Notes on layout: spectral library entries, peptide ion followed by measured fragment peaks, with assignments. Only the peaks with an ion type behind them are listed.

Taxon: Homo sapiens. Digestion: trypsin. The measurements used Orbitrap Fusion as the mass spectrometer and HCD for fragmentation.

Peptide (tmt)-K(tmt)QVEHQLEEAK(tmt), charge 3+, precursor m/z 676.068
> 110.07 20 = imm H
> 230.17 60 = cleaved tag
> 358.25 9 = b2++
> 376.28 33 = y1
> 407.78 10 = b3++
> 447.31 31 = y2
> 472.30 54 = b4++
> 540.83 65 = b5++
> 542.31 16 = y7++
> 576.36 41 = y3
> 587.43 8 = b1
> 604.86 100 = b6++
> 661.40 49 = b7++
> 670.07 33 = prec-H2O+++
> 670.40 68 = prec-NH3+++
> 705.40 68 = y4
> 715.49 9 = b2
> 725.92 28 = b8++
> 790.45 21 = b9++
> 814.55 9 = b3
> 818.48 81 = y5
> 825.96 12 = b10++
> 928.52 11 = y6-H2O
> 929.52 11 = y6-NH3
> 943.60 32 = b4
> 946.54 39 = y6
> 1080.66 18 = b5
> 1083.60 16 = y7
> 1212.65 9 = y8
Estimated probability: 99%

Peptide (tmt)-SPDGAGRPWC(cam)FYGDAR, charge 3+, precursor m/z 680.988
> 136.08 3 = imm Y
> 158.09 4 = y1-NH3
> 175.12 10 = y1
> 229.13 5 = y2-NH3
> 230.17 25 = cleaved tag
> 246.16 100 = y2
> 256.14 3 = int PW-CO
> 284.14 2 = int PW
> 289.21 6 = a1
> 317.20 15 = b1
> 435.74 8 = b7++
> 529.28 20 = b3
> 581.27 2 = y5
> 586.30 4 = b4
> 674.99 2 = prec-H2O+++
> 675.32 4 = prec-NH3+++
> 714.36 3 = b6
> 728.34 4 = y6
> 730.85 4 = b11++
> 756.84 18 = y13++
> 840.89 3 = b13++
> 853.44 9 = b7-NH3
> 862.89 8 = y15++
> 888.37 7 = y7
> 898.41 69 = b14++
> 933.92 2 = b15++
> 934.42 4 = b15++ 13C
> 1074.45 2 = y8
> 1171.50 13 = y9
Estimated probability: 99%